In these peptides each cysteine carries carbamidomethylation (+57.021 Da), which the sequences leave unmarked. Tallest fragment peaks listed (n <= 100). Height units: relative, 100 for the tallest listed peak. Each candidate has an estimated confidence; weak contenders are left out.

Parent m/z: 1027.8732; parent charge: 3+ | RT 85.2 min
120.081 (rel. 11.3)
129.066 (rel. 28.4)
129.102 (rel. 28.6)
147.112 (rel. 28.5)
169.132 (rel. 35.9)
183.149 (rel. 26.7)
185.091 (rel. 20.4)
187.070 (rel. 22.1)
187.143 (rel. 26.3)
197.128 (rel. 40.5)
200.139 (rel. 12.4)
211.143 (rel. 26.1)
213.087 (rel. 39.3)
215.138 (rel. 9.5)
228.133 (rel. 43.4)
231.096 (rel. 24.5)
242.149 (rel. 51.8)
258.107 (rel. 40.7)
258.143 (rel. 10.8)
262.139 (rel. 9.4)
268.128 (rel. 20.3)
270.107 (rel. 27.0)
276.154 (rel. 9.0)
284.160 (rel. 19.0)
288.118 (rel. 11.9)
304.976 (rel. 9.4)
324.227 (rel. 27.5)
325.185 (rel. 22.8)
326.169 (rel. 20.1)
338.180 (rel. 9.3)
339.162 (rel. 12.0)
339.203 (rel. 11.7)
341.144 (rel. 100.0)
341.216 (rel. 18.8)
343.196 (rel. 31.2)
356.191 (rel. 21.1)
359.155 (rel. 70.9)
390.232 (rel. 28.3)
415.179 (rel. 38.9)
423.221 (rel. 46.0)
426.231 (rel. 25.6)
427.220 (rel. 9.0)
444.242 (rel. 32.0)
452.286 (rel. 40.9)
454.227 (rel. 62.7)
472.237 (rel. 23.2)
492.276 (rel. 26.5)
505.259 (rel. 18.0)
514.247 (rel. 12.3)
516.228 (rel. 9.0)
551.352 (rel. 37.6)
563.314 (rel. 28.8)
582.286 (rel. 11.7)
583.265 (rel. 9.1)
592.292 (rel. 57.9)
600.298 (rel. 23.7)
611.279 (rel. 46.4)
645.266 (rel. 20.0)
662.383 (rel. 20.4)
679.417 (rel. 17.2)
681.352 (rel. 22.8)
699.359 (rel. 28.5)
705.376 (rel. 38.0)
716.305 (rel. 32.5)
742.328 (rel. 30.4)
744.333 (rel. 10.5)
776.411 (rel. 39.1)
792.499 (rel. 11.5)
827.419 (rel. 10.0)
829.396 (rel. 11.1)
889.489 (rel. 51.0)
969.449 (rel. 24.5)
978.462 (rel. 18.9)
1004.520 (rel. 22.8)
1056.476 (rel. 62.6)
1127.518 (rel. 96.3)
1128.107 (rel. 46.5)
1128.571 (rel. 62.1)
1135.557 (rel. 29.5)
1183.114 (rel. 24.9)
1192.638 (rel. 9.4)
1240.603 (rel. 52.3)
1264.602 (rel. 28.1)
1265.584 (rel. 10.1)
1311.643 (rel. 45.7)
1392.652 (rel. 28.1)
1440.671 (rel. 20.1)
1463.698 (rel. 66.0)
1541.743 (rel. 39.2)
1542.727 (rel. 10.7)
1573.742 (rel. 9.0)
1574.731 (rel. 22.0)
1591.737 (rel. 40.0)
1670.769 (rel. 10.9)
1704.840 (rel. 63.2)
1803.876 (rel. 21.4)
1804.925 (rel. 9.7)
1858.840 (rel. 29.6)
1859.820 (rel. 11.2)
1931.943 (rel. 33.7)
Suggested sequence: AGETIQVQPLLGAVLQAQEMDLALSDKDK
Est. probability: 99%
Molecular formula: C133H225N35O46S
Explained intensity: 54%
Bonds covered: 24 of 28
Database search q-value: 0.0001
Species: Mus musculus
Observed mass: 3080.598 Da
Order not fixed by the main ion series: A1-G2, P9-L11, G12-A13
Identified fragments: {"b4-H2O": 341.144, "b4": 359.155, "y13": 1463.698, "y15": 1704.840, "b5-H2O": 454.227, "y5": 592.292, "internal-LGA": 242.149, "y8": 889.489, "y21^2": 1128.107, "internal-GAV": 228.133, "internal-QPLL": 452.286, "b3": 258.107, "y14": 1591.737, "y7": 776.411, "y6": 705.376, "internal-PLLGAV": 551.352, "y18": 1931.943, "a5": 444.242, "internal-TIQ": 343.196, "y10": 1135.557, "y1-H2O": 129.102, "b7": 699.359, "y1": 147.112, "b2": 129.066, "y3": 390.232, "y12": 1392.652, "y11": 1264.602, "internal-PLL": 324.227, "internal-GET-H2O": 270.107, "y22-H2O^2": 1183.114, "b6": 600.298, "b5": 472.237, "internal-VQP": 325.185, "y9": 1004.520, "b7-H2O": 681.352, "y14-NH3": 1574.731, "y16": 1803.876, "internal-QVQ": 356.191, "internal-IQV": 341.216, "y4": 505.259, "internal-GET": 288.118, "internal-QPL": 339.203, "b6-H2O": 582.286, "b8": 827.419, "y2": 262.139, "b6-NH3": 583.265, "y14-H2O": 1573.742}

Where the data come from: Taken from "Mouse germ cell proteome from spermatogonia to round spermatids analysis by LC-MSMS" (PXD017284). Sample origin: Mus musculus. Peptides were produced with trypsin as the protease. Precursors were fragmented using HCD; instrument: Q Exactive HF.